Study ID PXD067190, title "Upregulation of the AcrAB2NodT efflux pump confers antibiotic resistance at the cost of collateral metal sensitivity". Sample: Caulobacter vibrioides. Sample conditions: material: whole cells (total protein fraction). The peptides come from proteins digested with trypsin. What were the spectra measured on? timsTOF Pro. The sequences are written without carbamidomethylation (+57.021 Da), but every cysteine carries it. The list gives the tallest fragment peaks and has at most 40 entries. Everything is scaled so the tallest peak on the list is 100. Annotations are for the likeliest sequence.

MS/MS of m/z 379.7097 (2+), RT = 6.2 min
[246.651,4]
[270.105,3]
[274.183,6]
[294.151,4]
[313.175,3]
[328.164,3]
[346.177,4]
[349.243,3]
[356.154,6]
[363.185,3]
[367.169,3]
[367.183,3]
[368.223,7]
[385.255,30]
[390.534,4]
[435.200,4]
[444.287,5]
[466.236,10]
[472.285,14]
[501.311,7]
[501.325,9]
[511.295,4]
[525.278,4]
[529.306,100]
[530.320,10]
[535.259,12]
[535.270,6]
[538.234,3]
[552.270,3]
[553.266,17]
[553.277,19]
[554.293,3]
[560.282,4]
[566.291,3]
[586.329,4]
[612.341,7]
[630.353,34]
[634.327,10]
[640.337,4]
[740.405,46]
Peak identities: 529.306: y5 | 630.353: y6 | 385.255: y3 | 472.285: y4 | 612.341: y6-H2O | 368.223: y3-NH3 | 356.154: b4-H2O | 511.295: y5-H2O | 566.291: b6-H2O | 270.105: b3-NH3
Proposed peptide: QTGSPIR
Estimated confidence: 95%
Next best: n/a
Modified residues: none
Calculated mass: 757.4083 Da
Explained intensity: 49%
From protein: Large ribosomal subunit protein uL30 (rpmD, Q9A8T5)
Residues: 11-17
Taxon: Caulobacter vibrioides
Residues the ladder does not order: P5-R7